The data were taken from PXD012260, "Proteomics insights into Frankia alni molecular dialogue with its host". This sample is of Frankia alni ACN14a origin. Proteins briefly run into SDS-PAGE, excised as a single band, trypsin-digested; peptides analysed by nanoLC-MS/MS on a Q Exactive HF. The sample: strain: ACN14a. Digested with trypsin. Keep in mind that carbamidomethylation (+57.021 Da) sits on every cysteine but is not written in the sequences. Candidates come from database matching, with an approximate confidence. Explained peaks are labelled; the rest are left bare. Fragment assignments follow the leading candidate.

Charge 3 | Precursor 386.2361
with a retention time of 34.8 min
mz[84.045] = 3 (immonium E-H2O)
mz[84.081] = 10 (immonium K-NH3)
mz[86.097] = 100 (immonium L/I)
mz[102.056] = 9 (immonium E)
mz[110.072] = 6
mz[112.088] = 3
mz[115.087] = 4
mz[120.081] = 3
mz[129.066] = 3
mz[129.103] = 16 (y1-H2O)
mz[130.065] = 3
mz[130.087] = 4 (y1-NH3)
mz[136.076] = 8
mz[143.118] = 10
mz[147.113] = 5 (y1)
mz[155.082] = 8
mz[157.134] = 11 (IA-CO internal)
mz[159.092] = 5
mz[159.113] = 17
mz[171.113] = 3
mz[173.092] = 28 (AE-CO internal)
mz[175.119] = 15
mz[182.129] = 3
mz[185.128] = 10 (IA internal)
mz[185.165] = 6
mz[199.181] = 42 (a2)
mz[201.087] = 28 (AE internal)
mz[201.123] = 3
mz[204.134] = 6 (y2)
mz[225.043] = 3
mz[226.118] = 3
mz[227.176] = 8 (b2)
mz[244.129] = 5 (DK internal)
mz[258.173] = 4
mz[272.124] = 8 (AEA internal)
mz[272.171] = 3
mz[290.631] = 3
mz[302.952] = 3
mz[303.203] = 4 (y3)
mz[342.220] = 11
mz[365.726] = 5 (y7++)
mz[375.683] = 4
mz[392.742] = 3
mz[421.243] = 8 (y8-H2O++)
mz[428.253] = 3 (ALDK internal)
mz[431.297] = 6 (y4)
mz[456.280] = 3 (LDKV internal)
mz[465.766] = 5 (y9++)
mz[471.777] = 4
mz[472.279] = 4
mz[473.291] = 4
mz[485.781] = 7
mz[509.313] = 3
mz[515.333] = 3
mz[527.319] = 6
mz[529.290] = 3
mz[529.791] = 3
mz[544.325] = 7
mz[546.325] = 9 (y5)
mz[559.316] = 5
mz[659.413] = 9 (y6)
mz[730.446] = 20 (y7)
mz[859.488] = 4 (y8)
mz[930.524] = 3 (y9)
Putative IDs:
#1 LIAEALDKVGK, secure
Elemental formula: C52H93N13O16
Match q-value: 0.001
Measured neutral mass: 1155.686 Da
Residues whose order the peaks leave open: none